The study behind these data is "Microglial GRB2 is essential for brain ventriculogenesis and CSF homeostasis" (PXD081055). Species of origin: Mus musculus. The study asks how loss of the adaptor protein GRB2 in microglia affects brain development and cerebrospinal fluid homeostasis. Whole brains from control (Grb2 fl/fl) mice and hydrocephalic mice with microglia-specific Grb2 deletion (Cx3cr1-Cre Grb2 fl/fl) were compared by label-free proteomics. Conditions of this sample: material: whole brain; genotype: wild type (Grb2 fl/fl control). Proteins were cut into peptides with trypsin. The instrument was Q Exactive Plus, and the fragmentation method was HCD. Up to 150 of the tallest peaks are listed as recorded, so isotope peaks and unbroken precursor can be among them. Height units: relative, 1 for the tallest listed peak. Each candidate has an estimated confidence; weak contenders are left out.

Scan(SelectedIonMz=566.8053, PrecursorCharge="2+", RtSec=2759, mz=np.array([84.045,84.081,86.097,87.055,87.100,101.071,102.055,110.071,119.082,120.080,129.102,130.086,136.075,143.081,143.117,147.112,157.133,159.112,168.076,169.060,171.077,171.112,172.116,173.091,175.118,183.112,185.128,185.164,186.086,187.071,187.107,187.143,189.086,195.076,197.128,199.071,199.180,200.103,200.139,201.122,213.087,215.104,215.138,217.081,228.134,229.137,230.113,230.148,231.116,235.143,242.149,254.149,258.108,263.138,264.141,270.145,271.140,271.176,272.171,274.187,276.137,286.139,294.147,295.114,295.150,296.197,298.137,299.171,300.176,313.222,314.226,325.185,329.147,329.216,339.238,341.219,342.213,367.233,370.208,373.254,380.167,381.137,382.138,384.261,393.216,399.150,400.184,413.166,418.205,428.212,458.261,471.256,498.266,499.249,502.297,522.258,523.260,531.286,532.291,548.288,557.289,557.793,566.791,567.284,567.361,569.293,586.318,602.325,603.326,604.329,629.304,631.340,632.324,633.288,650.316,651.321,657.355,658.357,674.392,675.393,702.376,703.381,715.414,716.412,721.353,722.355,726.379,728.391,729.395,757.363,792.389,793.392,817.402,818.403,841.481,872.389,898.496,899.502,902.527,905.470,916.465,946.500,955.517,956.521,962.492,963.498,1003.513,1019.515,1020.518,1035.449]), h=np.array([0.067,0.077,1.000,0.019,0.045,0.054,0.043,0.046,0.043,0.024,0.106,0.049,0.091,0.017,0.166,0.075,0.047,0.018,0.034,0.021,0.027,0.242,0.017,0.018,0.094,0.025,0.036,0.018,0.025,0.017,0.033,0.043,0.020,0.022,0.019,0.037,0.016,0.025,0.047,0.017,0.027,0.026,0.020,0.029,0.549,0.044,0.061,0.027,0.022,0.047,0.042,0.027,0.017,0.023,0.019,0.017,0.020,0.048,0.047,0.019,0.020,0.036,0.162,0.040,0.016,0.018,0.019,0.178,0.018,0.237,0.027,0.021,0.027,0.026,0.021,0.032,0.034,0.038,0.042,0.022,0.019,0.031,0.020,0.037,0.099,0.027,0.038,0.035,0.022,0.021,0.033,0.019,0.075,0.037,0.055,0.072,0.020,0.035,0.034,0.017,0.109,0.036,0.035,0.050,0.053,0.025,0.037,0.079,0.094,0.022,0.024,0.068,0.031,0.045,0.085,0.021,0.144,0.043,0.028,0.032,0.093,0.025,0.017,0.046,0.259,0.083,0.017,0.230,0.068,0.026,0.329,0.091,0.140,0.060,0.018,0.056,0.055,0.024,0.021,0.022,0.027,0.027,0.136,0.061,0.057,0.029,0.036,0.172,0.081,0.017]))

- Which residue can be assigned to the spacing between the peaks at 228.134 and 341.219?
  Measured gap 113.085 versus residue mass 113.084: a match to leucine or isoleucine (L/I).

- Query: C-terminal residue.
  Lysine (K)

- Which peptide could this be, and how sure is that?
  IGGLAAQEVM[+15.9949]K, probability 99%

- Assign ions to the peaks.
  84.045: immonium E-H2O; 84.081: immonium K-NH3; 86.097: immonium L/I; 87.100: immonium L/I M+1; 101.071: immonium Q; 102.055: immonium E; 129.102: y1-H2O; 130.086: y1-NH3; 143.081: int AA; 143.117: a2; 147.112: y1; 157.133: int LA-CO; 171.112: b2; 172.116: b2 M+1; 185.128: int LA; 200.103: int AQ; 200.139: a3; 228.134: b3; 229.137: b3 M+1; 230.113: int QE-CO; 230.148: y2-CH4SO; 231.116: int QE-CO M+1; 242.149: int GLA; 258.108: int QE; 271.140: int AAQ; 276.137: y2-H2O; 294.147: y2; 295.150: y2 M+1; 299.171: int GGLA; 300.176: int GGLA M+1; 313.222: a4; 314.226: a4 M+1; 329.147: int AQE; 329.216: y3-CH4SO; 341.219: b4; 393.216: y3; 400.184: int AAQE; 428.212: int AQEV; 458.261: y4-CH4SO; 522.258: y4; 523.260: y4 M+1; 586.318: y5-CH4SO; 633.288: y5-NH3; 650.316: y5; 651.321: y5 M+1; 657.355: y6-CH4SO; 658.357: y6-CH4SO M+1; 721.353: y6; 722.355: y6 M+1; 728.391: y7-CH4SO; 729.395: y7-CH4SO M+1; 792.389: y7; 793.392: y7 M+1; 841.481: y8-CH4SO; 898.496: y9-CH4SO; 899.502: y9-CH4SO M+1; 905.470: y8; 955.517: y10-CH4SO; 956.521: y10-CH4SO M+1; 962.492: y9; 963.498: y9 M+1; 1019.515: y10; 1020.518: y10 M+1

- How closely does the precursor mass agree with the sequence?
  The calculated m/z comes out at 566.8052, for an error of +0.2 ppm.

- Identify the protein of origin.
  Ubiquitin-like modifier-activating enzyme 1 (Uba1, Q02053), residues 401 to 411.

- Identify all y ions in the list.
  y1, y2, y3, y4, y5, y6, y7, y8, y9 and y10.